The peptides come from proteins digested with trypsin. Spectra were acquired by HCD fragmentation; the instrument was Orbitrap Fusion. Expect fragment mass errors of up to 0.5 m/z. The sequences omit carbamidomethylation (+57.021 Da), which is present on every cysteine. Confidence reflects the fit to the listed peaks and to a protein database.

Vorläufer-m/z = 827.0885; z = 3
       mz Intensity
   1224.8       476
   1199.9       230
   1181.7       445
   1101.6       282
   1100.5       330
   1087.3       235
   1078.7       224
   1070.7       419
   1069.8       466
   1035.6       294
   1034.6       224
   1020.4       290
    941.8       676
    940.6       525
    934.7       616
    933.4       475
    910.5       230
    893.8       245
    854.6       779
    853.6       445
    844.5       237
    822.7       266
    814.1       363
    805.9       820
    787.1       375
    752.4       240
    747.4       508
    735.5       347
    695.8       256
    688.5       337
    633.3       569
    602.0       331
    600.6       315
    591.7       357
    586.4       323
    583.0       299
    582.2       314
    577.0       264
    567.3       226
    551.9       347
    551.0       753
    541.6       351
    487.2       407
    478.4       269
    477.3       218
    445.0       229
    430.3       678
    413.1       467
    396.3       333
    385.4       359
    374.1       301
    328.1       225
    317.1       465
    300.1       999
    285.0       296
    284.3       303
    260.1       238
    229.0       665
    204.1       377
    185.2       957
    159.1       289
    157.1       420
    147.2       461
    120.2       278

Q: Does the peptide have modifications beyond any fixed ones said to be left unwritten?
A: Nope.

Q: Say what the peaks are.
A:
120.2	immonium F
147.2	y1
159.1	immonium W
229.0	b2
300.1	b3
374.1	y4
413.1	b4
551.0	b10++
600.6	b11++
633.3	y7
747.4	y8
933.4	y9
1034.6	y10
1100.5	b10
1101.6	b10 isotope
1181.7	y11

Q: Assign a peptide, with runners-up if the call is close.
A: LDAIDTKNNDVVFTWNGTTAGVK, 99%